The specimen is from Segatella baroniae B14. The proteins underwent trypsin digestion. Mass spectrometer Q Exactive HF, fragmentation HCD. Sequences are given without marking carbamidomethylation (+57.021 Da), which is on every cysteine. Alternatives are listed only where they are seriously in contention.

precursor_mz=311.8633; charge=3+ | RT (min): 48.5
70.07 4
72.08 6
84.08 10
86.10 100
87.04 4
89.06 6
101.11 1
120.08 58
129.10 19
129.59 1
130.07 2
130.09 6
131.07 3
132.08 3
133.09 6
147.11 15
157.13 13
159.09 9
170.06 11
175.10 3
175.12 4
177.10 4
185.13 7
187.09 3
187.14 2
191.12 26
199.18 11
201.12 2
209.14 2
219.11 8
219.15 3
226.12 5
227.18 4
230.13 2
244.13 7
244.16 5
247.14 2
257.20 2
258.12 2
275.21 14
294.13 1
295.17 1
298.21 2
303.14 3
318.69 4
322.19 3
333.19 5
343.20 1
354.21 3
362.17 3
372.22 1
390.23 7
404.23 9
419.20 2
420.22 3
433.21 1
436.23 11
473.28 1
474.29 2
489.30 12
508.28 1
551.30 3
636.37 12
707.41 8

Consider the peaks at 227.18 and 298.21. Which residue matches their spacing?
The two peaks differ by 71.03; this matches alanine (A), residue mass 71.04.

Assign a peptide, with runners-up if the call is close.
LLAFVDKK
Certainty: 0.99
Also possible: -

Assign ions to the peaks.
mz,ion
72.08,imm(V)
84.08,imm(K-NH3)
86.10,imm(L/I)
101.11,imm(K)
120.08,imm(F)
129.10,y1-H2O
129.59,y2-NH3²⁺
130.09,y1-NH3
147.11,y1
157.13,int(LA-CO)
185.13,int(LA)
191.12,int(AF-CO)
199.18,a2
219.11,int(AF)
219.15,int(FV-CO)
227.18,b2
244.13,int(DK)
247.14,int(FV)
257.20,y2-H2O
275.21,y2
298.21,b3
318.69,y5²⁺
343.20,int(VDK)
354.21,y6²⁺
362.17,int(FVD)
372.22,y3-H2O
390.23,y3
433.21,int(AFVD)
489.30,y4
636.37,y5
707.41,y6

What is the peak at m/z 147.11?
Peak m/z 147.11 -> y1: the last residue (K), charge 1+.

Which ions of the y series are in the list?
y1, y2, y3, y4, y5 and y6.

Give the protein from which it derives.
Ribosomal subunit interface protein (raiA, D8DU26), residues 16 to 23.

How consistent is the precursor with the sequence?
By calculation the m/z is 311.8638, which means an error of -1.5 ppm.